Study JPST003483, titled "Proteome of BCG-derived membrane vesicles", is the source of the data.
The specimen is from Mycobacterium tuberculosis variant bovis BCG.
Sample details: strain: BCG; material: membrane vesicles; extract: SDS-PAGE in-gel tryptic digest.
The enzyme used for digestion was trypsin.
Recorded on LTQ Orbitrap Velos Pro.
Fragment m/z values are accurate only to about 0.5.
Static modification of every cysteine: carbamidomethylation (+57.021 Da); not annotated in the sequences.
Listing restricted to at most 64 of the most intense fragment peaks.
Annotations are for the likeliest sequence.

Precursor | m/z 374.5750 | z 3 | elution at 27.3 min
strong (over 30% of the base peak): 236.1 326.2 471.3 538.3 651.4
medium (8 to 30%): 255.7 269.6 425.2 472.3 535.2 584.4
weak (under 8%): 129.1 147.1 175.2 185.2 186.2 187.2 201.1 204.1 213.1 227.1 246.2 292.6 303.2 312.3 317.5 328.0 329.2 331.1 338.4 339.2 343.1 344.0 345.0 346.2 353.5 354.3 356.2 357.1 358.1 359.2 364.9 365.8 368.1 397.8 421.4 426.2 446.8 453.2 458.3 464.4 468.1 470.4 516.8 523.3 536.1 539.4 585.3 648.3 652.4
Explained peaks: 204.1: y2 +GK, 471.3: y5 +PGI, 236.1: y5++, 584.4: y6 +L, 292.6: y6++, 397.8: y8++ +PL, 425.2: b4, 213.1: b4++, 538.3: b5 +L, 269.6: b5++, 651.4: b6 +L, 326.2: b6++, 129.1: y1-H2O, 426.2: b4 13C, 472.3: y5 13C, 539.4: b5 13C, 585.3: y6 13C, 652.4: b6 13C
Peptide: KAQPLLPGIGK
How sure: 0.99
Elemental formula: C52H92N14O13
Precursor mass error: +5.6 ppm
Matched intensity: 77%
Cleavages seen: 5 of 10
Taxon: Mycobacterium tuberculosis
Residues whose order the peaks leave open: K1-Q3, P7-I9, G10-K11